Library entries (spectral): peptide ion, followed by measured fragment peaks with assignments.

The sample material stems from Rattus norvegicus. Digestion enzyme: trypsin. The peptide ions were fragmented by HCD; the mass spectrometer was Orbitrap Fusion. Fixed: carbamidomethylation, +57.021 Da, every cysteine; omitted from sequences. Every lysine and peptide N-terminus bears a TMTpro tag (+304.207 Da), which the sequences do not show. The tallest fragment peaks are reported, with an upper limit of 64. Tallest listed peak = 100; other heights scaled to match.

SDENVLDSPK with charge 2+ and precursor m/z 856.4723
158.092 18
175.119 74
187.144 8
230.170 36
232.177 12
233.180 17
242.150 13
248.194 6
268.165 7
271.177 8
288.203 6
296.160 19
305.214 33 intact tag
313.187 9
376.251 19
388.288 16
389.250 46
392.246 16 b1+
424.219 6
451.320 72 y1+
481.240 10
500.282 10
507.273 54 b2+
518.293 30
548.373 100 y2+
551.796 15
564.405 7
599.391 6
617.394 12 y3-H2O+
625.329 13
635.405 67 y3+
636.316 18 b3+
647.337 11
722.364 9 a4+
722.954 9
738.414 7
750.359 67 b4+
750.432 14 y4+
766.385 10
817.440 30
821.432 25 a5+
837.501 7
849.427 44 b5+
863.514 12 y5+
867.431 8
875.473 6
946.483 14
952.448 7
962.511 13 b6+
1037.534 11
1065.534 10
1077.537 49 b7+
1164.566 10 b8+
1166.579 17
1194.575 24
1228.615 7
1271.620 12
1295.623 13
1323.619 17
1396.668 9
1424.666 7
1509.754 15
1551.806 7
1556.815 7
Chance of being right: 99%

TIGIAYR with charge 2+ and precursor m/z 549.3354
136.076 25 immonium Y
157.108 3 y1-H2O+
158.092 13 y1-NH3+
173.497 2
173.501 8
175.119 63 y1+
206.092 9
207.113 12
230.170 8
233.180 5
235.108 5
242.150 6 int GIA
272.160 3
278.150 4
284.197 3 int IGI
305.214 8 intact tag
321.156 23 y2-NH3+
338.182 10 y2+
341.196 2
355.234 3 int IGIA
362.236 2
374.182 2
378.268 3 a1+
392.193 10 y3-NH3+
405.213 3 int GIAY
406.262 15 b1+
409.219 7 y3+
451.320 5
501.317 2
519.346 7 b2+
522.303 3 y4+
533.326 3
540.330 3 p-H2O++
562.298 4 y5-NH3+
576.367 45 b3+
579.325 10 y5+
661.456 10 a4+
689.451 24 b4+
692.409 8 y6+
732.493 3 a5+
760.489 20 b5+
793.458 4
847.466 2
865.490 5
868.502 6
892.499 2
893.501 4
898.520 3
899.519 4
919.503 11
920.503 11
923.513 6
925.523 8
936.528 51
937.526 100
940.539 53
940.595 3
942.546 60
942.604 4
943.545 62
964.523 3
965.521 6
968.534 4
971.540 3
Chance of being right: 99%

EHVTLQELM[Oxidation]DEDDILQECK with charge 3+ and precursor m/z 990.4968
147.072 5
153.171 4
166.972 5
168.935 5
173.500 100
182.267 5
230.170 16
305.215 15 intact tag
335.695 10 b3++
338.897 7
375.534 6
377.214 16 b4-H2O++
386.219 8 b4++
388.288 7
418.299 7
428.764 8
434.257 18 b1+
451.275 9
451.320 38 y1+
489.308 7
499.686 7
506.789 10 b6++
543.322 12 a2+
571.313 67 b2+
611.350 25 y2+
627.855 14 b8++
642.388 7 a3+
664.846 7
670.384 26 b3+
710.830 7
740.394 24 y3+
758.884 9 b10++
759.386 11 b10++ iso1
771.432 9 b4+
818.517 7
823.405 10 b11++
850.440 8 y4-H2O+
851.424 9 y4-NH3+
868.449 19 y4+
884.515 22 b5+
934.527 6
938.432 13 b13++
938.935 17 b13++ iso1
952.464 8
981.534 14 y5+
982.536 17 y5+ iso1
1012.576 10 b6+
1110.522 6
1141.614 14 b7+
1361.043 6
1755.648 8
1895.508 7
Chance of being right: 99%